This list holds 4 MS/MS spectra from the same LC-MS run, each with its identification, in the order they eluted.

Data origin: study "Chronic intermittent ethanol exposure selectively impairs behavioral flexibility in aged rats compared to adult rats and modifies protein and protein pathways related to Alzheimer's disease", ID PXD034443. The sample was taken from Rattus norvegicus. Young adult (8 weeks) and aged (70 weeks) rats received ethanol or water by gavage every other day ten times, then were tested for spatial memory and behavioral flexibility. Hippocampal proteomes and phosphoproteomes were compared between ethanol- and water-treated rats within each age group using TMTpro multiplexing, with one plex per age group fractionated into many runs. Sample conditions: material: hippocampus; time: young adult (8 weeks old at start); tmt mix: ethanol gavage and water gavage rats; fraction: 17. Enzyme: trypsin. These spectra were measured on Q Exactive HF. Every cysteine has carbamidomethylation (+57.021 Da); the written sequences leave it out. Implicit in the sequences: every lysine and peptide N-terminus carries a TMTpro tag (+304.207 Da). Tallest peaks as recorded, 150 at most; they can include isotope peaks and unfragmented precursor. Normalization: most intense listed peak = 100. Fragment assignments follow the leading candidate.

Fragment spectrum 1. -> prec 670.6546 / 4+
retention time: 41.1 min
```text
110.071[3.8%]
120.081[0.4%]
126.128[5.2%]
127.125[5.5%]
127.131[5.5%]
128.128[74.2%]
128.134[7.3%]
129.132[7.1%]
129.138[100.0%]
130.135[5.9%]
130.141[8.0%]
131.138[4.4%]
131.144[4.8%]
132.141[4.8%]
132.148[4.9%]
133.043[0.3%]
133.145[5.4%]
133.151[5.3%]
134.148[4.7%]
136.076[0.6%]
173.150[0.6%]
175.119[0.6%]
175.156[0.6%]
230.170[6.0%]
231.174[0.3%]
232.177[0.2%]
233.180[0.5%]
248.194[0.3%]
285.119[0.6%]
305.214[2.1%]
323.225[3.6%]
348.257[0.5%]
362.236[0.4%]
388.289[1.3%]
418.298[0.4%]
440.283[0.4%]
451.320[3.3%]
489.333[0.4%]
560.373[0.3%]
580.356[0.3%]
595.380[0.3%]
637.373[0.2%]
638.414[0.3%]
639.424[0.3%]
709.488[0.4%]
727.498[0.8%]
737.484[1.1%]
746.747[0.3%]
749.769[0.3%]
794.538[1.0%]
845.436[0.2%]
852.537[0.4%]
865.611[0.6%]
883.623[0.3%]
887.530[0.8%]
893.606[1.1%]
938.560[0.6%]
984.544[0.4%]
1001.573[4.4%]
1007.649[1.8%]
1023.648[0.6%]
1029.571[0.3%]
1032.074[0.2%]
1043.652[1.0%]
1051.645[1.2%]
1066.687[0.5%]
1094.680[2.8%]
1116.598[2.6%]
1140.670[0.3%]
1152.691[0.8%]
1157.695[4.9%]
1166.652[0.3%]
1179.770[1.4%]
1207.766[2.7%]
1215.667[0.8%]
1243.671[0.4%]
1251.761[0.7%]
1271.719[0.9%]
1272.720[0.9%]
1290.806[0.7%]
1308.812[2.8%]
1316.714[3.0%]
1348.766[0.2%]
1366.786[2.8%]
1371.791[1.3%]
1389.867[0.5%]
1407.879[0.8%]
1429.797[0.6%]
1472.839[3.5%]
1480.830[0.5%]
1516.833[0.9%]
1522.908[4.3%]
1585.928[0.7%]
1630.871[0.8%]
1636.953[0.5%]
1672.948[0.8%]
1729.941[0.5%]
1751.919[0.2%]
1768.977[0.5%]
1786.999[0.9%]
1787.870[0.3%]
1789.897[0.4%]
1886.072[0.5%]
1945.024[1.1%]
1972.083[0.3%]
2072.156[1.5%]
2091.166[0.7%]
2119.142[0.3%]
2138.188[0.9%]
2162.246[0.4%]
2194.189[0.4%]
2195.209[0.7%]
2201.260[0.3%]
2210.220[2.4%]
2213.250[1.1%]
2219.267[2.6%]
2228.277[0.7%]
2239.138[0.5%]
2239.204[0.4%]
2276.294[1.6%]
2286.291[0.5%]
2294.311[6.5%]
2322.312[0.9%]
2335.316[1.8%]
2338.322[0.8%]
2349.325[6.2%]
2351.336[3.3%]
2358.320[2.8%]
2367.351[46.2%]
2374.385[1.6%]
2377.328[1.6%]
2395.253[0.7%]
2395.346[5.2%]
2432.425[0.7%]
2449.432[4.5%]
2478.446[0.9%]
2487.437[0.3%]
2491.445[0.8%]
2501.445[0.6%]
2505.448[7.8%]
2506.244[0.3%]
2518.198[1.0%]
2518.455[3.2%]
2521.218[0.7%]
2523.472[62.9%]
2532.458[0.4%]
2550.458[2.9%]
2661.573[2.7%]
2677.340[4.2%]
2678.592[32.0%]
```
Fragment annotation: 451.320 y1, 883.623 y2, 1043.652 y3, 1157.695 y4, 1371.791 y6, 1472.839 y7, 1585.928 y8, 1672.948 y9, 1786.999 y10, 1886.072 y11, 362.236 b1, 794.538 b2, 893.606 b3, 1007.649 b4, 1094.680 b5, 1207.766 b6, 1308.812 b7, 1407.879 b8, 1522.908 b9, 1636.953 b10, 1140.670 y4-NH3, 1768.977 y10-H2O, 595.380 b6-H2O²⁺, 1290.806 b7-H2O, 1389.867 b8-H2O, 865.611 a3, 1066.687 a5, 1179.770 a6, 133.043 C(cam) immonium, 305.214 tag ion, 126.128 reporter, 127.125 reporter, 127.131 reporter, 128.128 reporter, 128.134 reporter, 129.132 reporter, 129.138 reporter, 130.135 reporter, 130.141 reporter, 131.138 reporter, 131.144 reporter, 132.141 reporter, 132.148 reporter, 133.145 reporter, 133.151 reporter, 134.148 reporter
Top hit: GKVNSITVDNCKK [good, 90%]
Measured neutral mass: 2678.589 Da

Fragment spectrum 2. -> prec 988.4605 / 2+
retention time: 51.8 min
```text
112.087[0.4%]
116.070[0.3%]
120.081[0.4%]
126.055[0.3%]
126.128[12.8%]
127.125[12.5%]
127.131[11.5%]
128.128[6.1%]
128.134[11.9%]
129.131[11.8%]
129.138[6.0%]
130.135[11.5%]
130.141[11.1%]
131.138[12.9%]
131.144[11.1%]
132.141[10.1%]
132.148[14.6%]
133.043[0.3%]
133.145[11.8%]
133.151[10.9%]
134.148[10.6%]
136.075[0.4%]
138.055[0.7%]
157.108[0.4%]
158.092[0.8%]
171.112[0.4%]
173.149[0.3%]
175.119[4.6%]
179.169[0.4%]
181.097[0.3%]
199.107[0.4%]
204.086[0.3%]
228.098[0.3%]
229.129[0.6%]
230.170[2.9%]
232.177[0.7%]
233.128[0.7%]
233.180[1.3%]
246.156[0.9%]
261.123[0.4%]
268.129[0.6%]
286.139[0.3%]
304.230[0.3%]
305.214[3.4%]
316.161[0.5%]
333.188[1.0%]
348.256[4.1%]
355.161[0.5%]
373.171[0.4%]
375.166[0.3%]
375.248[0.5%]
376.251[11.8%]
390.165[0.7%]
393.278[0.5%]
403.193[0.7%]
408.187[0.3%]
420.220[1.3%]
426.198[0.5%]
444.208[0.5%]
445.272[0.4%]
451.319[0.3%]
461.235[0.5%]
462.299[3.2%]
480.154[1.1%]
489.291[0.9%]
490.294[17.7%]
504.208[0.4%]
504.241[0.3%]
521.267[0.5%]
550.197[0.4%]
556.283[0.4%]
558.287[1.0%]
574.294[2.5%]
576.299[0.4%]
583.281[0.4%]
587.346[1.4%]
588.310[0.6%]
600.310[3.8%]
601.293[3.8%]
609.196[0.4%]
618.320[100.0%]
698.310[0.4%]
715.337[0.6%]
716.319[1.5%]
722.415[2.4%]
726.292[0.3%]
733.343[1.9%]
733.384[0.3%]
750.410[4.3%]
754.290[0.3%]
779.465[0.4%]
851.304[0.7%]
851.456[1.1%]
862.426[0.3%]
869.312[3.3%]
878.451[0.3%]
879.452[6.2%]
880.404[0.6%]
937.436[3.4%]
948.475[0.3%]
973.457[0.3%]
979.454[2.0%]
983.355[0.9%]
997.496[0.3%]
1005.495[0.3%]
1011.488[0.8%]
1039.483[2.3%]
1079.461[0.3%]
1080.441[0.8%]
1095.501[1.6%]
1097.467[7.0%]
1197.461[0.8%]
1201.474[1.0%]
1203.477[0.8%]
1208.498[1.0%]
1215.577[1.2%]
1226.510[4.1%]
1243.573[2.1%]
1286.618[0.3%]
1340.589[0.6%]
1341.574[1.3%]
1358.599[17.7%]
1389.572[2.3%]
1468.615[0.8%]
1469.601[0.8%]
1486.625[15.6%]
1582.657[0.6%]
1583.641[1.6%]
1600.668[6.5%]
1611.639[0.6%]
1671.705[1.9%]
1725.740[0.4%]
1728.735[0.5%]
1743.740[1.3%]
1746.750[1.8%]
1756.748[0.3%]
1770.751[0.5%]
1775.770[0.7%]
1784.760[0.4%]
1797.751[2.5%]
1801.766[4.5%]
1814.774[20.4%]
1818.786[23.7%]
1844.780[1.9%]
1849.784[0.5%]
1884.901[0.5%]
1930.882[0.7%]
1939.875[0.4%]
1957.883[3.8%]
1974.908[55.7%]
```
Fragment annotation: 175.119 y1, 246.156 y2, 333.188 y3, 420.220 y4, 521.267 y5, 618.320 y6, 733.343 y7, 937.436 y9, 1097.467 y10, 1226.510 y11, 1389.572 y12, 1486.625 y13, 1600.668 y14, 376.251 b1, 490.294 b2, 587.346 b3, 750.410 b4, 879.452 b5, 1039.483 b6, 1243.573 b8, 1358.599 b9, 157.108 y1-H2O, 158.092 y1-NH3, 229.129 y2-NH3, 316.161 y3-NH3, 403.193 y4-NH3, 504.241 y5-NH3, 600.310 y6-H2O, 601.293 y6-NH3, 715.337 y7-H2O, 716.319 y7-NH3, 1080.441 y10-NH3, 1208.498 y11-H2O, 1468.615 y13-H2O, 1582.657 y14-H2O, 1583.641 y14-NH3, 733.384 b4-NH3, 862.426 b5-NH3, 1340.589 b9-H2O, 1341.574 b9-NH3, 1784.760 b14-NH3, 348.256 a1, 462.299 a2, 722.415 a4, 851.456 a5, 1011.488 a6, 1215.577 a8, 979.454 parent-H2O²⁺, 171.112 internal PT-CO, 181.097 internal PT-H2O, 199.107 internal PT, 233.128 internal PY-CO, 261.123 internal PY, 268.129 internal PTS-H2O, 286.139 internal PTS, 373.171 internal PTSS, 375.166 internal NPY, 390.165 internal PYE, 444.208 internal PTSSA, 480.154 internal CGFD, 504.208 internal NPYE, 550.197 internal PYEC, 754.290 internal PYECGF, 112.087 R-NH3 immonium, 120.081 F immonium, 133.043 C(cam) immonium, 136.075 Y immonium, 305.214 tag ion, 126.128 reporter, 127.125 reporter, 127.131 reporter, 128.128 reporter, 128.134 reporter, 129.131 reporter, 129.138 reporter, 130.135 reporter, 130.141 reporter, 131.138 reporter, 131.144 reporter, 132.141 reporter, 132.148 reporter, 133.145 reporter, 133.151 reporter, 134.148 reporter
Top hit: ANPYECGFDPTSSAR [firm, 99%]
Measured neutral mass: 1974.906 Da

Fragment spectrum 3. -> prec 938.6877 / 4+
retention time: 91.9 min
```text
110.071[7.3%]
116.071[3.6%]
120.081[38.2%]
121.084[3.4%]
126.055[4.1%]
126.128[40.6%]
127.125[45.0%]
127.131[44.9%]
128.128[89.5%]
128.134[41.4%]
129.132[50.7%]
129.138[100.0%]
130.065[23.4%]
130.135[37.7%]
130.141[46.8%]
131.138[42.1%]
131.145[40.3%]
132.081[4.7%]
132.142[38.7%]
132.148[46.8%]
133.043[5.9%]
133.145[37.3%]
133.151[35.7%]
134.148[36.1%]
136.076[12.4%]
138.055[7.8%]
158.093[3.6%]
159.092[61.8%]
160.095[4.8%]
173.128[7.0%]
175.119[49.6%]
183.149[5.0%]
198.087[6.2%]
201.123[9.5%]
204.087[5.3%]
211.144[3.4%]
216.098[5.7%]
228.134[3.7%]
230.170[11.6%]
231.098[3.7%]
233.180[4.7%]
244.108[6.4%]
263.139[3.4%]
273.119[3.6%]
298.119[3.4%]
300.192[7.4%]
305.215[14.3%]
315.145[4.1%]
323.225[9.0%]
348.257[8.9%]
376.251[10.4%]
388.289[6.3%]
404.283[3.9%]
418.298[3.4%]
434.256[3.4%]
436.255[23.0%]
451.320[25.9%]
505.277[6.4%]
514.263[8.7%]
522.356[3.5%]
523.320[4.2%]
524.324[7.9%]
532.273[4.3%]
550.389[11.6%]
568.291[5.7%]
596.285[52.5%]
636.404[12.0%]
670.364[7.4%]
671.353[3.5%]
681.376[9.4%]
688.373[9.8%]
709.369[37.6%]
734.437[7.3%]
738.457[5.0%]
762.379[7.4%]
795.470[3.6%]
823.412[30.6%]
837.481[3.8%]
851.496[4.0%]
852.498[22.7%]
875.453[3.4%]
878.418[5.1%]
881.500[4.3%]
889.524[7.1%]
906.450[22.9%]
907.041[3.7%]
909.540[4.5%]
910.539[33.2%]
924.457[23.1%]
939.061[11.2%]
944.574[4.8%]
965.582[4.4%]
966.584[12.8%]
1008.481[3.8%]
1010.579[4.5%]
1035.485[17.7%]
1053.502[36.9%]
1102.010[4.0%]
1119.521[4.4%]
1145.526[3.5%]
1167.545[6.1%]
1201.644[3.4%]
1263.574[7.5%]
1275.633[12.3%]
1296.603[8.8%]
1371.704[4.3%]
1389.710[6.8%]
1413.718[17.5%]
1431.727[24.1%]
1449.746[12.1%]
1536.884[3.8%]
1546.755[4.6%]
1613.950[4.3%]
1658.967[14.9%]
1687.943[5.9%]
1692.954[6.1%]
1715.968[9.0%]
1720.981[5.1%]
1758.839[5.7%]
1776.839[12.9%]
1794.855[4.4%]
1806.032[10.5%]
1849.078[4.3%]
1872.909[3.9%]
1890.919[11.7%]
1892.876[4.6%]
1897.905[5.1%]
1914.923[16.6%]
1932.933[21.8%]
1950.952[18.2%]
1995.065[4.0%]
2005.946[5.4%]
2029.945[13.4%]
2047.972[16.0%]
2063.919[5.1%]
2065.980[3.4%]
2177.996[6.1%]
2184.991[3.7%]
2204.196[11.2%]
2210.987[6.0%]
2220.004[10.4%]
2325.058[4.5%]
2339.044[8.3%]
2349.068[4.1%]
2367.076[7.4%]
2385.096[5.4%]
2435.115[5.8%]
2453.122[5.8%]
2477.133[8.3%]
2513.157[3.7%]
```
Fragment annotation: 175.119 y1, 532.273 y4, 688.373 y5, 1449.746 y11, 1950.952 y16, 2065.980 y17, 1119.521 y19²⁺, 2385.096 y20, 2513.157 y22, 436.255 b1, 596.285 b2, 709.369 b3, 823.412 b4, 924.457 b5, 1053.502 b6, 1296.603 b8, 158.093 y1-NH3, 273.119 y2-NH3, 514.263 y4-H2O, 670.364 y5-H2O, 671.353 y5-NH3, 1431.727 y11-H2O, 1546.755 y12-H2O, 1932.933 y16-H2O, 2047.972 y17-H2O, 2220.004 y19-H2O, 2367.076 y20-H2O, 906.450 b5-H2O, 1035.485 b6-H2O, 568.291 a2, 681.376 a3, 173.128 internal SL-CO, 198.087 internal NT-H2O, 201.123 internal SL, 216.098 internal NT, 228.134 internal IN, 231.098 internal TE, 244.108 internal WG, 315.145 internal WGA, 120.081 F immonium, 133.043 C(cam) immonium, 159.092 W immonium, 305.215 tag ion, 126.128 reporter, 127.125 reporter, 127.131 reporter, 128.128 reporter, 128.134 reporter, 129.132 reporter, 129.138 reporter, 130.135 reporter, 130.141 reporter, 131.138 reporter, 131.145 reporter, 132.142 reporter, 132.148 reporter, 133.145 reporter, 133.151 reporter, 134.148 reporter, 121.084 F immonium isotope, 160.095 W immonium isotope
Top hit: MCINTEWGAFGDDGSLEDIRTEFDRELDR [firm, 99%]
Measured neutral mass: 3750.722 Da

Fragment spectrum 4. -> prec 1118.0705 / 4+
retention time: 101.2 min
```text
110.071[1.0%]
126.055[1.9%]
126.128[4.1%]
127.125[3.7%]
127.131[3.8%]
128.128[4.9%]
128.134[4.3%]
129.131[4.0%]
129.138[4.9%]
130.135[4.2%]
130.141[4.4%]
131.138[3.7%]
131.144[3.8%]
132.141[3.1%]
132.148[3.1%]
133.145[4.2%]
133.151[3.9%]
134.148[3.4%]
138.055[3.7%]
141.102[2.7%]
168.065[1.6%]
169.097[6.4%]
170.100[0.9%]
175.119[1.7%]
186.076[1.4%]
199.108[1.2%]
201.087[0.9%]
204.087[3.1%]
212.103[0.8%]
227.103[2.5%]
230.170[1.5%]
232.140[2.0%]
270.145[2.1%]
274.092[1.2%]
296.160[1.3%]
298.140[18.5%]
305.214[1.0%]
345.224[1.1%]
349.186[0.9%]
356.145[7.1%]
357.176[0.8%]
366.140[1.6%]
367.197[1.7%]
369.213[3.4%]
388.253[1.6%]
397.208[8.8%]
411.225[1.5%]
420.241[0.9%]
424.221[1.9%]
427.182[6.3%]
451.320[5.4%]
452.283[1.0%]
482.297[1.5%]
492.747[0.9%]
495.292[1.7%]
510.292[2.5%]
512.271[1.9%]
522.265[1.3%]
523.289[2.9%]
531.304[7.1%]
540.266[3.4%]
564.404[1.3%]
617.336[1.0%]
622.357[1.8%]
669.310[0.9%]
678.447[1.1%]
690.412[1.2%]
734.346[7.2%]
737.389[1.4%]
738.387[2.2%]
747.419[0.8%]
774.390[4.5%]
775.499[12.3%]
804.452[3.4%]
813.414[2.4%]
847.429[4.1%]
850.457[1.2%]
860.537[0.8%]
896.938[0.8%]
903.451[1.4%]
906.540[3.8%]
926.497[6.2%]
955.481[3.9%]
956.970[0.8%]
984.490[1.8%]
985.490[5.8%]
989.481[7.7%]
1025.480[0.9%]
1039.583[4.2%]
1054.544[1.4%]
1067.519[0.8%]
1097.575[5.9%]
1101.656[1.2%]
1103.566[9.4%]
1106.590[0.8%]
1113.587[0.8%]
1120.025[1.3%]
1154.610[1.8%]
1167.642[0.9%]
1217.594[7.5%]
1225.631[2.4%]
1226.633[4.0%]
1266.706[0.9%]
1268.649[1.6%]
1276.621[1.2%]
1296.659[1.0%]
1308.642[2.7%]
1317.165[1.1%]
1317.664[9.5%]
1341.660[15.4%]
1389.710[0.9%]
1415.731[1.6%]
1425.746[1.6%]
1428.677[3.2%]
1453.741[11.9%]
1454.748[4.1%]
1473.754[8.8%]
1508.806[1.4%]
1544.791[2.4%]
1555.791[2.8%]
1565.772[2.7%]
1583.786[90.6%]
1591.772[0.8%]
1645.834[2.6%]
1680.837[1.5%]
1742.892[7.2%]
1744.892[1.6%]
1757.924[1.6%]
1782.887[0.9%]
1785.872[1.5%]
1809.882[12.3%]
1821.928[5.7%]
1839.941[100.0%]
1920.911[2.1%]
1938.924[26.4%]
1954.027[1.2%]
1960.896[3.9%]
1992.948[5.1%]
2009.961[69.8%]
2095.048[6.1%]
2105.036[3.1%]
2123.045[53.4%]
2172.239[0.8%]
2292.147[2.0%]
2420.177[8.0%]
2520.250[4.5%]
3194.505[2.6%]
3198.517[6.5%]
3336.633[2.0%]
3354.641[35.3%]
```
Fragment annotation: 175.119 y1, 232.140 y2, 345.224 y3, 531.304 y4, 774.390 y7, 989.481 y9, 1217.594 y11, 1415.731 y13, 522.265 b2, 734.346 b4, 847.429 b5, 984.490 b6, 492.747 b6²⁺, 1097.575 b7, 1225.631 b8, 1453.741 b10, 1821.928 y18-NH3, 1565.772 b11-NH3, 1920.911 b14-NH3, 2105.036 b16-NH3, 1839.941 b32-NH3²⁺, 1425.746 a10, 270.145 internal PTA, 296.160 internal PPT, 298.140 internal PAE, 356.145 internal EPE, 357.176 internal LQD, 367.197 internal PPTA, 397.208 internal PAEV, 411.225 internal EALP, 424.221 internal PPTAG, 427.182 internal PEEA, 510.292 internal PAEVL, 523.289 internal PPTAGV, 540.266 internal PEEAL, 110.071 H immonium, 305.214 tag ion, 126.128 reporter, 127.125 reporter, 127.131 reporter, 128.128 reporter, 128.134 reporter, 129.131 reporter, 129.138 reporter, 130.135 reporter, 130.141 reporter, 131.138 reporter, 131.144 reporter, 132.141 reporter, 132.148 reporter, 133.145 reporter, 133.151 reporter, 134.148 reporter, 1454.748 b10 isotope
Top hit: GCPDLHLQDLEPEEALPAEVLPPTAGVVDLSQGADWLGR [good, 90%]
Measured neutral mass: 4468.253 Da